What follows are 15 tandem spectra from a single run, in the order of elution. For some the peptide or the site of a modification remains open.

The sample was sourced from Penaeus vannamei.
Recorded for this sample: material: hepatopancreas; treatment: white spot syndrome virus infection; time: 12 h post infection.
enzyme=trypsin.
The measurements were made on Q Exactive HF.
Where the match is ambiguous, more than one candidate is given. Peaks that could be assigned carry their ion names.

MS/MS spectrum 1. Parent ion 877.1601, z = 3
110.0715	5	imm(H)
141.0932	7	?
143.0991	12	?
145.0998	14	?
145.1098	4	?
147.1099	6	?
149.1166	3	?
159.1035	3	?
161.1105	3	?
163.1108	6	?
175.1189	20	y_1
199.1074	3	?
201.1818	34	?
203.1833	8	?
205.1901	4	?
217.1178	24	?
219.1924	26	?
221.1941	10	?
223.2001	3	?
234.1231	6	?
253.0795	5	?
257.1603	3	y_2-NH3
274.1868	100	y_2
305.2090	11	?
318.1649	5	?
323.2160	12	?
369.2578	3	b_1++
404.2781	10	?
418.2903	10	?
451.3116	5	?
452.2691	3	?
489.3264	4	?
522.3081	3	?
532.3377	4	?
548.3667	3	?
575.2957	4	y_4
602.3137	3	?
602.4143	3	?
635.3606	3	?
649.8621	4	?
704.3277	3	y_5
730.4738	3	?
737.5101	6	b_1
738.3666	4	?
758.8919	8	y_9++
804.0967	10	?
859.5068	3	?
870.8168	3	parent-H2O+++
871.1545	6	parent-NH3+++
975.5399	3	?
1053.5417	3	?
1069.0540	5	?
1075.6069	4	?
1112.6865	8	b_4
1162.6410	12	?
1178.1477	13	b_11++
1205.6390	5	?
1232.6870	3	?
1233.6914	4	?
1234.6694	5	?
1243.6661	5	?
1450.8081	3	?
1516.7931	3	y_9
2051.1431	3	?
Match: [+304.2054]-K[+304.2054]LFDK[+304.2054]NHEEWDVR at M+1
Confidence: 0.99
Protein: protein-glutamine gamma-glutamyltransferase (B6CGM1)
Position in protein: 135-147
Taxon: Penaeus vannamei

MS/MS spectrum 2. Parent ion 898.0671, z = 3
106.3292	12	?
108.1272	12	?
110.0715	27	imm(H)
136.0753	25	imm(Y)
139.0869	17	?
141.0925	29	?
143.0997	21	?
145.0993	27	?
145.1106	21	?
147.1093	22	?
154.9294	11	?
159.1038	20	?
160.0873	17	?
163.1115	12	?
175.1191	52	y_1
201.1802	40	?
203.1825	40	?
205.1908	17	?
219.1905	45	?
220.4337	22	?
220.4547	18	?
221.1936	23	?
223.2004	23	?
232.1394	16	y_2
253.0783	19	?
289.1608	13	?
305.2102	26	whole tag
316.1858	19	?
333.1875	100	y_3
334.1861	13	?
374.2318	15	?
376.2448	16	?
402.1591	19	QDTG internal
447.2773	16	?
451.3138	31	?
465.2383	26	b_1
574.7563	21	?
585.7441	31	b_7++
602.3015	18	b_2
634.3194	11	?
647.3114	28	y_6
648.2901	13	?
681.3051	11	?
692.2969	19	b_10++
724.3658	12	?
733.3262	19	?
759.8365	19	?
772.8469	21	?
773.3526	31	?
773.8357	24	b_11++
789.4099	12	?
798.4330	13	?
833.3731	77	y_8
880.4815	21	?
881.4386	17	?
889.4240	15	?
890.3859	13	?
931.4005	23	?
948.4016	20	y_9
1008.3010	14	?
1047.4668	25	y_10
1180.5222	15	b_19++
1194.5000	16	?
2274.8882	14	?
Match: [+304.2054]-C[+57.0215]HMVSNDVGGYVVDGEAQDTGR and a sodium ion in place of a proton (+21.982 Da), position not fixed by the fragments
Confidence: 0.90

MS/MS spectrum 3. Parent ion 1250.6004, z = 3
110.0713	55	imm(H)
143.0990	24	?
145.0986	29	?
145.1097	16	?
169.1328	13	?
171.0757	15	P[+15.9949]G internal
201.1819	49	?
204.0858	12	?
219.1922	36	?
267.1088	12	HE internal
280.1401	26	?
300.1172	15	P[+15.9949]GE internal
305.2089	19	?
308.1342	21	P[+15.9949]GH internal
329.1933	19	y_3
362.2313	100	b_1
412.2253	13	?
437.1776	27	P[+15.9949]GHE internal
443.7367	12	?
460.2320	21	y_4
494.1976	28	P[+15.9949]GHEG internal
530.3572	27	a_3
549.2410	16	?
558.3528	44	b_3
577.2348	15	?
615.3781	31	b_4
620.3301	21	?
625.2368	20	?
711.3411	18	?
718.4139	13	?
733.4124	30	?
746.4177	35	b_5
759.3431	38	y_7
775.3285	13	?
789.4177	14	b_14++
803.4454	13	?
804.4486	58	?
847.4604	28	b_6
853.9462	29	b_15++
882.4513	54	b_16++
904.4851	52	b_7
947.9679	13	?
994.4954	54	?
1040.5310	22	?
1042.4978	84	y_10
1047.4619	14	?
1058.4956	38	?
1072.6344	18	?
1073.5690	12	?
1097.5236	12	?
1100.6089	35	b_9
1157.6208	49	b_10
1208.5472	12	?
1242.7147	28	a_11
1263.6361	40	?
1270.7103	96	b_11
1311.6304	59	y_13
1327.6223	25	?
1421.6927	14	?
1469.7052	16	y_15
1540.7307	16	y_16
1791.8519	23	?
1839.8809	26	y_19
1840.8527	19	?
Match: [+304.2054]-GPVGMTGPVGLP[+15.9949]GHEGM[+15.9949]P[+15.9949]GEAGTP[+15.9949]GVP[+15.9949]GLP[+15.9949]GEMGPR
Confidence: 0.70

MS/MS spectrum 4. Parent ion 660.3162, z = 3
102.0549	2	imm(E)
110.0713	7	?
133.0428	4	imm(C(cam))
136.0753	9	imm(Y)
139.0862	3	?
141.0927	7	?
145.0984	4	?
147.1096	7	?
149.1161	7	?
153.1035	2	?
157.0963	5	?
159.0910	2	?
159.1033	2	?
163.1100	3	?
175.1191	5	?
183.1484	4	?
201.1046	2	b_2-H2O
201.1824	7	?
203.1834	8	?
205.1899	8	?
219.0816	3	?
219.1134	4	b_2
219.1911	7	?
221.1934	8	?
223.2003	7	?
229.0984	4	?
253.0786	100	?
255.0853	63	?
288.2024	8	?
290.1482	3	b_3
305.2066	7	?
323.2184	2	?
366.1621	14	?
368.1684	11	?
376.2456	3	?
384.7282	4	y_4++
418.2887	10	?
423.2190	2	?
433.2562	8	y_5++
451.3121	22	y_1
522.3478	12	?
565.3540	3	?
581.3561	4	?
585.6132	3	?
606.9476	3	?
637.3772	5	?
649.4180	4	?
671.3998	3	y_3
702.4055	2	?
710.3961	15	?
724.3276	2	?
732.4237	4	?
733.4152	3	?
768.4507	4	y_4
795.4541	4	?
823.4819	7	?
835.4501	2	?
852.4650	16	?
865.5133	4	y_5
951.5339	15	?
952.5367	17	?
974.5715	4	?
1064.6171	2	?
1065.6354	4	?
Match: AFAVEFC[+57.0215]EC[+57.0215]PPGYK[+304.2054]
Confidence: 0.75

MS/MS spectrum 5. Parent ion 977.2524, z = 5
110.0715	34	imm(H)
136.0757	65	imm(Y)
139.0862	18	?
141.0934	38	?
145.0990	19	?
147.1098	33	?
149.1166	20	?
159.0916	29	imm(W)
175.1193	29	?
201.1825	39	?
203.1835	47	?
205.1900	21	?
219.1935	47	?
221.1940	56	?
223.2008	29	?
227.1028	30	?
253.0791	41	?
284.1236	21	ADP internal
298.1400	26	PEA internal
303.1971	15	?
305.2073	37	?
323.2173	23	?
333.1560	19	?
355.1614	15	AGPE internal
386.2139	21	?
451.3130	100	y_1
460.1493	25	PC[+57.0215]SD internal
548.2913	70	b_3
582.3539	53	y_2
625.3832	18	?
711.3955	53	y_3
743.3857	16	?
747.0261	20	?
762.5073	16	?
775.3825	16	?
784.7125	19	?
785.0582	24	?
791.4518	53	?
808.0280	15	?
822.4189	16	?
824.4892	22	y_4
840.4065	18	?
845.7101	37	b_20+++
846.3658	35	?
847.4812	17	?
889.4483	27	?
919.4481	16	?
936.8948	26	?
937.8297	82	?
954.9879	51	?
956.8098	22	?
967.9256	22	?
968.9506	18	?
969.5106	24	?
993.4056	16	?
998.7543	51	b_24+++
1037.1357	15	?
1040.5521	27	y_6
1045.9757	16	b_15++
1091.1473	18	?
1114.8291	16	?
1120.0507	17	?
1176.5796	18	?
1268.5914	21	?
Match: [+304.2054]-GADPNRNWGHHWNEN[+0.9840]GASDNPC[+57.0215]SDIYAGPEAFSEIEMK[+304.2054]
Confidence: 0.35
Next best: [+304.2054]-GADPNRNWGHHWNENGASDNPC[+57.0215]SDIYAGPEAFSEIEMK[+304.2054] at M+1 (confidence 0.10); [+304.2054]-GADPNRNWGHHWN[+0.9840]ENGASDNPC[+57.0215]SDIYAGPEAFSEIEMK[+304.2054] (confidence 0.05); [+304.2054]-GADPNRN[+0.9840]WGHHWNENGASDNPC[+57.0215]SDIYAGPEAFSEIEMK[+304.2054] (confidence 0.05)

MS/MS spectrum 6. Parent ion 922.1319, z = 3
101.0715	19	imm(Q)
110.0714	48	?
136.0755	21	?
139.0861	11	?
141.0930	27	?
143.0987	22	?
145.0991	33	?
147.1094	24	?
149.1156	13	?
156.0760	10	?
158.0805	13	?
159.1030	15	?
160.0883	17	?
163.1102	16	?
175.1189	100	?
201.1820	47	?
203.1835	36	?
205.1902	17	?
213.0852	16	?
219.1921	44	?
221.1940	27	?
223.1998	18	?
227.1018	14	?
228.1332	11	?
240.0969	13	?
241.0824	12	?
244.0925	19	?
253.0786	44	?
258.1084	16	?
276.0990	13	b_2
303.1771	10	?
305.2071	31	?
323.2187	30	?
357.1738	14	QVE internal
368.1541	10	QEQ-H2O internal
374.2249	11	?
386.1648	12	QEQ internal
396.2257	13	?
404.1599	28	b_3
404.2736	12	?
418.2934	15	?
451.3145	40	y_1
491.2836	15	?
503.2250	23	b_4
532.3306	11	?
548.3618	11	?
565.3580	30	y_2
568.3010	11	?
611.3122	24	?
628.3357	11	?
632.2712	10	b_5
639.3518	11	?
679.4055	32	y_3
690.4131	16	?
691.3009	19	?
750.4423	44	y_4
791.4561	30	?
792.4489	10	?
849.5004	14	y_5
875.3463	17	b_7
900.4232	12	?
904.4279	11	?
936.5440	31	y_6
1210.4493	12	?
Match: M[+15.9949]QQVENELDQVQEQLSVANNK[+304.2054]
Confidence: 0.99
Protein: Slow tropomyosin isoform (C7M84_017086, A0A423SL41)
Position in protein: 50-70
Taxon: Penaeus vannamei

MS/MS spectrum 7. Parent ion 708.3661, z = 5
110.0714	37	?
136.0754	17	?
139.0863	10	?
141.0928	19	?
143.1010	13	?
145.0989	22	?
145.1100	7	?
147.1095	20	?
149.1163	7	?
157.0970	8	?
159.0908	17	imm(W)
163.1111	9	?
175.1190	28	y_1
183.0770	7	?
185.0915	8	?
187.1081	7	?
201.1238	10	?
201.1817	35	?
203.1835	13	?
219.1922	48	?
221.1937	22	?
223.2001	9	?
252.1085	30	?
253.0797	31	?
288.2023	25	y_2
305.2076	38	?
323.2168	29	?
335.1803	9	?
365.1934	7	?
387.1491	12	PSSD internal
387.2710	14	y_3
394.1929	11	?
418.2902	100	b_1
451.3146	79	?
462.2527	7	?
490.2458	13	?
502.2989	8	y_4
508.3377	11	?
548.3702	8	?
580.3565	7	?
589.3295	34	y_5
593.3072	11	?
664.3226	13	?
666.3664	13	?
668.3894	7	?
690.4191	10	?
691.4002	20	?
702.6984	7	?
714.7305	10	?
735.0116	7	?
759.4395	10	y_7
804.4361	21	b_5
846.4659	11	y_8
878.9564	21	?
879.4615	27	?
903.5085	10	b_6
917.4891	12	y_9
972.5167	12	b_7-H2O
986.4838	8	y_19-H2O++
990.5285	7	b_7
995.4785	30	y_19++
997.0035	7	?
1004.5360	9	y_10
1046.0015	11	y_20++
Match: [+304.2054]-LPSSDVSVGTTVTPTGW[+31.9898]GRPSDSASGISDVLR
Confidence: 0.35

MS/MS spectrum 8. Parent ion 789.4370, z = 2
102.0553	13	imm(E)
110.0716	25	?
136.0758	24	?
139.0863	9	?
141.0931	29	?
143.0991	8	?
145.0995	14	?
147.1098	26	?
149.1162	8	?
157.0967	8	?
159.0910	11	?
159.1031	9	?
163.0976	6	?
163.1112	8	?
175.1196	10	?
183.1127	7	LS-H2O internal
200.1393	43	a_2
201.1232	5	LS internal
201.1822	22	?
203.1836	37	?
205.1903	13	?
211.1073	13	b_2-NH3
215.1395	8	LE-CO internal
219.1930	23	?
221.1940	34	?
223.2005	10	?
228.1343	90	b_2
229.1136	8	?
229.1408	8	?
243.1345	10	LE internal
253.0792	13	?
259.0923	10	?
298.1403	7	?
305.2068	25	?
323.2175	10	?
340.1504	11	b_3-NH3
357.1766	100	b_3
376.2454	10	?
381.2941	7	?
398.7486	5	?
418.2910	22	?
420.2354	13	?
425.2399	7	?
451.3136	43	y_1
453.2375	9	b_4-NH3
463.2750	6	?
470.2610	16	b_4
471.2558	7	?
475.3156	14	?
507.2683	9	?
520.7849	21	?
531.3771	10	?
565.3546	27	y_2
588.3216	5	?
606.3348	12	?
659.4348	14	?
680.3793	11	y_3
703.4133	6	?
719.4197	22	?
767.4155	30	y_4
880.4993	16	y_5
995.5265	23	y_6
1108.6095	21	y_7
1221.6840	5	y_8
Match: NLEILDLSDNK[+304.2054]
Confidence: 0.99

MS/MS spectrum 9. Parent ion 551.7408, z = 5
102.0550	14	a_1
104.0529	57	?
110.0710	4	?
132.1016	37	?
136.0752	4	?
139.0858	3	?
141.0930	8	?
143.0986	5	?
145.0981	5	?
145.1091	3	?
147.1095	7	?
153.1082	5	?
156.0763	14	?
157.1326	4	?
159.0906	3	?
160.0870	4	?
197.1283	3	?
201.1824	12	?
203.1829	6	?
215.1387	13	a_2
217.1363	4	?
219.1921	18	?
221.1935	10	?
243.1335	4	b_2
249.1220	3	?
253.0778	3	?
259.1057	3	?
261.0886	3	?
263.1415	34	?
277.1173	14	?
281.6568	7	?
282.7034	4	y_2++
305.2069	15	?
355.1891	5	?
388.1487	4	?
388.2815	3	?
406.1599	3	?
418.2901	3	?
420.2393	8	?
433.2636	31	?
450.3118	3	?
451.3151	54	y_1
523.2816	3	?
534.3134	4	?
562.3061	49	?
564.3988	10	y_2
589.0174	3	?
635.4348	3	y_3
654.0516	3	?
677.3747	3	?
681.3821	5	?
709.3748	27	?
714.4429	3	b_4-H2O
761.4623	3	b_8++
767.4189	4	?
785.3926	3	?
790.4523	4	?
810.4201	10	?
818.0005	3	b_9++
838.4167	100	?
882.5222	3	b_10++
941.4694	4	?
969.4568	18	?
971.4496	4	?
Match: EIGK[+304.2054]LEDK[+304.2054]LELTAAAIK[+304.2054]
Confidence: 0.80

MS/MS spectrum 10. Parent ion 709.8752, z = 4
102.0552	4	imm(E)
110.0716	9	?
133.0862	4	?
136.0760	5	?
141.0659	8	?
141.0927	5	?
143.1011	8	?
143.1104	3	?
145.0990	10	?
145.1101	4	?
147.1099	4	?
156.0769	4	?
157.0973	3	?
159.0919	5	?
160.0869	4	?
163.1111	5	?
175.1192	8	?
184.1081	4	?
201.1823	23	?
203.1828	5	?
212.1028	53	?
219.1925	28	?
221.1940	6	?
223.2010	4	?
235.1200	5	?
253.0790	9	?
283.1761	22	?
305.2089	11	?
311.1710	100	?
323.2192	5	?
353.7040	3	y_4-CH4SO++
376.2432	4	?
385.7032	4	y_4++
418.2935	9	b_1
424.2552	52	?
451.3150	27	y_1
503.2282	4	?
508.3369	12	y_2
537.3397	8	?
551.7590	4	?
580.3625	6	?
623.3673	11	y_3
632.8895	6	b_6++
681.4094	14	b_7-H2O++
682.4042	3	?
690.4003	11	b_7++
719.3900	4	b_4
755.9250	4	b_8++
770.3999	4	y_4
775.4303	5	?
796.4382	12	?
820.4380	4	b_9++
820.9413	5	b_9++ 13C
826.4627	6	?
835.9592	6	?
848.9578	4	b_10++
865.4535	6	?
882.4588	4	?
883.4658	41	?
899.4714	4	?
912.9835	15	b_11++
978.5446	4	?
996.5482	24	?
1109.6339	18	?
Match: [+304.2054]-LEGDLK[+304.2054]DMEGQLEM[+15.9949]N[+0.9840]GK[+304.2054]
Confidence: 0.90
Protein: Putative myosin heavy chain, non-muscle-like (C7M84_023302, A0A3R7MQU7)
Position in protein: 1151-1167
Taxon: Penaeus vannamei

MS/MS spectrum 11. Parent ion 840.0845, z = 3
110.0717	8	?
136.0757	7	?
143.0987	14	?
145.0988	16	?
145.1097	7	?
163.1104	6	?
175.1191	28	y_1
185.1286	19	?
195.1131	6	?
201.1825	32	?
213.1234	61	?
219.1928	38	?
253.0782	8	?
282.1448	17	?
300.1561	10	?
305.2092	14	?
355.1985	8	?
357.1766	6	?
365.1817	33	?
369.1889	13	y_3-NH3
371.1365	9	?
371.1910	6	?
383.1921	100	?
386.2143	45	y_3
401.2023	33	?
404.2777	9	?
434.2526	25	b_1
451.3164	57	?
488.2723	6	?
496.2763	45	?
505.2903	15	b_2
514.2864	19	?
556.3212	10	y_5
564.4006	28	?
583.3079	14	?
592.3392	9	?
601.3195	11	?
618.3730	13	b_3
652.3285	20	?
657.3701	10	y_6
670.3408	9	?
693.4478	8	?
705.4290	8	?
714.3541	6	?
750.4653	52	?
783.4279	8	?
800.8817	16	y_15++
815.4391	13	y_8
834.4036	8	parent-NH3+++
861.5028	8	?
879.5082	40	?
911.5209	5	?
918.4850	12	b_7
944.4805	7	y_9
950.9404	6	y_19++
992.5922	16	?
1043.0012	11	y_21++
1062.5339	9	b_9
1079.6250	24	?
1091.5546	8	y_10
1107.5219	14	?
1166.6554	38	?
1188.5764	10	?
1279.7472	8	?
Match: [+304.2054]-EALGGADSGLTEFESATGIPNR + a sodium ion in place of a proton (+21.982 Da) (site open)
Confidence: 0.90

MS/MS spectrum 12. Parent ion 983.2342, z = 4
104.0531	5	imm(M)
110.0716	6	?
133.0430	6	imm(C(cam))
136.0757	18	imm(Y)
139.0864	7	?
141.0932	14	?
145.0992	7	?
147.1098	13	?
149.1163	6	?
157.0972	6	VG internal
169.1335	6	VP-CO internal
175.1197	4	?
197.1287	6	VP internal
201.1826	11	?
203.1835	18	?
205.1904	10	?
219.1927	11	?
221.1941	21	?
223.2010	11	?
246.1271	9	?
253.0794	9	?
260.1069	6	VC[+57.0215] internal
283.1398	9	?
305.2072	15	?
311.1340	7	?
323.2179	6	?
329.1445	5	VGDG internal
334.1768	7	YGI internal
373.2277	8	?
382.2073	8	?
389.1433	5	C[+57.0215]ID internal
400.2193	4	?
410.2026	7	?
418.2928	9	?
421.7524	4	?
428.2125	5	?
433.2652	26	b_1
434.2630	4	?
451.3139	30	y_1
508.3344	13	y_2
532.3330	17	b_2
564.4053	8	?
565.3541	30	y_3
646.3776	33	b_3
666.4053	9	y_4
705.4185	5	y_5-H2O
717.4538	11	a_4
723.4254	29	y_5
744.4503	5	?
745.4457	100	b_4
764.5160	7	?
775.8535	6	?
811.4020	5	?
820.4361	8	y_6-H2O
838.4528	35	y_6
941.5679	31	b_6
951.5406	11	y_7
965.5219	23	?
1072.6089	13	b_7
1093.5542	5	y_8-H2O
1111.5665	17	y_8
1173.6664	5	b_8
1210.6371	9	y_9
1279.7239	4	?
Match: [+304.2054]-QVNVPVMTNNDC[+57.0215]DS[-18.0106]VYGIVGDGVVC[+57.0215]IDGTGGK[+304.2054]
Confidence: 0.30
Next best: [+304.2054]-QVNVPVMTNNDC[+57.0215]D[-18.0106]SVYGIVGDGVVC[+57.0215]IDGTGGK[+304.2054] (confidence 0.15); [+304.2054]-QVNVPVMTNNDC[+57.0215]DSVYGIVGD[-18.0106]GVVC[+57.0215]IDGTGGK[+304.2054] (confidence 0.15); [+304.2054]-QVNVPVMTNND[-18.0106]C[+57.0215]DSVYGIVGDGVVC[+57.0215]IDGTGGK[+304.2054] (confidence 0.15)
The site of the modification is ambiguous.

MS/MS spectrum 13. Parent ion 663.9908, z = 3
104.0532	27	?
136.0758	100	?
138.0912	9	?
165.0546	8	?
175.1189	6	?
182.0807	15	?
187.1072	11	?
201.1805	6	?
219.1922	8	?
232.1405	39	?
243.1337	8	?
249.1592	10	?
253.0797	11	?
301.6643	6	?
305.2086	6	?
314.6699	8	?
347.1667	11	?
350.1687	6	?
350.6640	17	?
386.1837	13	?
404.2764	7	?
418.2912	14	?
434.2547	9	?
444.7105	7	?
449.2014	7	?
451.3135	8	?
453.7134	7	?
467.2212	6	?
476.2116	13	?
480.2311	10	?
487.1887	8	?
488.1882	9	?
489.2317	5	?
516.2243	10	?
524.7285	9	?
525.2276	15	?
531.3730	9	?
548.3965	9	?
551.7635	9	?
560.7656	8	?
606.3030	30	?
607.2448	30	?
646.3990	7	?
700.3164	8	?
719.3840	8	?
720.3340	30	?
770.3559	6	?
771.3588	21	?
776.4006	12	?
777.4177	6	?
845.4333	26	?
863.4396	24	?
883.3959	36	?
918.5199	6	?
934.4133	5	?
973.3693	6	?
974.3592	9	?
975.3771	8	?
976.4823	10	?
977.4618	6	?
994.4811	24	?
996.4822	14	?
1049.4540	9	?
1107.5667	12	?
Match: unknown

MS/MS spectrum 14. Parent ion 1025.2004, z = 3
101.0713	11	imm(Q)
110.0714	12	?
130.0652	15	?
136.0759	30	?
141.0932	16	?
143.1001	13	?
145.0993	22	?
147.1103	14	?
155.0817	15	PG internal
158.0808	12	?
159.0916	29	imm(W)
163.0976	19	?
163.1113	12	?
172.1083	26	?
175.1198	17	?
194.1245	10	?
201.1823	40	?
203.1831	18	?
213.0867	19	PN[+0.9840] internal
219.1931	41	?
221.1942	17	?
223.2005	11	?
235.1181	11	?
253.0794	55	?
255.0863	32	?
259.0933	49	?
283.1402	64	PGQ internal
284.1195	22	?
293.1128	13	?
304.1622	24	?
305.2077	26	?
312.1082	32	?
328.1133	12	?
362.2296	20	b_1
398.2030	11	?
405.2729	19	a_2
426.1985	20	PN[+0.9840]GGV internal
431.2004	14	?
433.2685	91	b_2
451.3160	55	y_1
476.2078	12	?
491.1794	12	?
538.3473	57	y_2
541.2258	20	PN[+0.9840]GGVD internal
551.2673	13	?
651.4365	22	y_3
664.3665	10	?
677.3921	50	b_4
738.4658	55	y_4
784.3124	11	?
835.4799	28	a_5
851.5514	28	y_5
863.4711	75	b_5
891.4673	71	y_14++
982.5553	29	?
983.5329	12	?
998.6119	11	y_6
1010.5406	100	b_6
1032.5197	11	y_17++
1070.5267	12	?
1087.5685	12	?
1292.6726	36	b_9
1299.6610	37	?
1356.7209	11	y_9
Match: [+304.2054]-GAPFWFPGQPN[+0.9840]GGVDENFLSLSK[+304.2054]
Confidence: 0.85
Protein: C-type lectin domain-containing protein (C7M84_018752, A0A423SGI0)
Position in protein: 806-828
Taxon: Penaeus vannamei

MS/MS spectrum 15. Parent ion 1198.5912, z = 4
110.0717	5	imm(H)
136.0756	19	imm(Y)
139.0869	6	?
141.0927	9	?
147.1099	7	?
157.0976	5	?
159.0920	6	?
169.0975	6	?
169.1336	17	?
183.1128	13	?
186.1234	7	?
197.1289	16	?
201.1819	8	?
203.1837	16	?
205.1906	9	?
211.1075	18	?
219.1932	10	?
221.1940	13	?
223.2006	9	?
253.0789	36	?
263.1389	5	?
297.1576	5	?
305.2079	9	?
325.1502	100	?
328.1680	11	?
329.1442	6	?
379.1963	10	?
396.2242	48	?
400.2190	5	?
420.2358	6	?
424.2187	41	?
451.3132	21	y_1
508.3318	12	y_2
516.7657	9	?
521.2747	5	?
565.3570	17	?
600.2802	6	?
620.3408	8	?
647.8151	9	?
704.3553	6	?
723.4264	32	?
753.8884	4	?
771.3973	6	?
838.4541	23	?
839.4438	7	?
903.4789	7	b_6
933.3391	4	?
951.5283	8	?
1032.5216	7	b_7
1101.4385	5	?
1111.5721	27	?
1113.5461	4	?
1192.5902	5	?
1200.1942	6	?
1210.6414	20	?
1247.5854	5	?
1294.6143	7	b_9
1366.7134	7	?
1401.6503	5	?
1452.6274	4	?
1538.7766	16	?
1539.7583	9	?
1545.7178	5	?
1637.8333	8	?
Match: [+304.2054]-GNEQGLEFDLVVAVTDGAADAALDGLHENTEFNHYGAHGK[+304.2054] at M+1
Confidence: 0.35
Next best: [+304.2054]-GNEQGLEFDLVVAVTDGAADAALDGLHENTEFN[+0.9840]HYGAHGK[+304.2054] (confidence 0.15); [+304.2054]-GNEQGLEFDLVVAVTDGAADAALDGLHEN[+0.9840]TEFNHYGAHGK[+304.2054] (confidence 0.10)
Either deamidation, or the instrument picked a heavier isotope.